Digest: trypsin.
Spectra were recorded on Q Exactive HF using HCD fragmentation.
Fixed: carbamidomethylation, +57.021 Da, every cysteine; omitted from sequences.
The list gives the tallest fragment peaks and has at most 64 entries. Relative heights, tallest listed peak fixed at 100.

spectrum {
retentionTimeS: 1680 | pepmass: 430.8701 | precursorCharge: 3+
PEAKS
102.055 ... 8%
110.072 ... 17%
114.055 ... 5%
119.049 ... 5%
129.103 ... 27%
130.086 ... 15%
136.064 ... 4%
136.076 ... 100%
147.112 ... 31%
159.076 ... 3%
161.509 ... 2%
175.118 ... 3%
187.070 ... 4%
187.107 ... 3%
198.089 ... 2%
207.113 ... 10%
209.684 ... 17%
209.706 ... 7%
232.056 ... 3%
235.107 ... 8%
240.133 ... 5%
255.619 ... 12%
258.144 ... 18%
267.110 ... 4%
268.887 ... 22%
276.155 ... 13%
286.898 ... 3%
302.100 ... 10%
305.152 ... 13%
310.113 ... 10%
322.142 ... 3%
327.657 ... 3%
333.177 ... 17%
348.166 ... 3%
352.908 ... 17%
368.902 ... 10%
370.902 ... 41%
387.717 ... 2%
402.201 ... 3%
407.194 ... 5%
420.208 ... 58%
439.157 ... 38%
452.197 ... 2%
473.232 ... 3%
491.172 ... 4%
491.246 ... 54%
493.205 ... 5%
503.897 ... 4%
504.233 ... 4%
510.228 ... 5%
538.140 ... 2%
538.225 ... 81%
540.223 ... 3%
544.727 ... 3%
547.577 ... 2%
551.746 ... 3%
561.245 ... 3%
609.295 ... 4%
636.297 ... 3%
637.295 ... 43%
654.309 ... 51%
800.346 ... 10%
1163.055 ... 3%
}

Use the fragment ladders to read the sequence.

From precursor m/z 430.8701 and charge 3+, the neutral mass comes to 1289.588 Da.

The y series goes from the C-terminus, and its starting value is water plus a proton (19.018):
y1 147.112: +128.094 = K
y2 276.155: +129.043 = E
y3 333.177: +57.022 = G
y4 420.208: +87.031 = S
y5 491.246: +71.038 = A
y6 654.309: +163.063 = Y
From the last y ion to the whole peptide (MH+): 636.29 = a gap (residues unknown)

b series | from N-terminus | start H+ (1.007):
b ion 310.113: +309.106 = a gap (residues unknown)
b ion 439.157: +129.044 = E
b ion 538.225: +99.068 = V
b ion 637.295: +99.070 = V

The steps fix [309.106 Da]EVVYASGEK, where a mass stands for residues that they leave open.

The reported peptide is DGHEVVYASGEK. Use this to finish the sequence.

- DGH: calculated 309.107, observed 309.106
Calculated mass 1289.589 Da; observed 1289.588 Da.

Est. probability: 99%
Fragment ions:
147.112,y1+
276.155,y2+
333.177,y3+
420.208,y4+
491.246,y5+
654.309,y6+
327.657,y6++
310.113,b3+
439.157,b4+
538.225,b5+
637.295,b6+
129.103,y1-H2O+
130.086,y1-NH3+
258.144,y2-H2O+
402.201,y4-H2O+
473.232,y5-H2O+
636.297,y6-H2O+
510.228,a5+
609.295,a6+
159.076,internal AS
187.070,internal GE
207.113,internal YA-CO
235.107,internal YA
267.110,internal HE
322.142,internal YAS
102.055,Imm-E
110.072,Imm-H
136.076,Imm-Y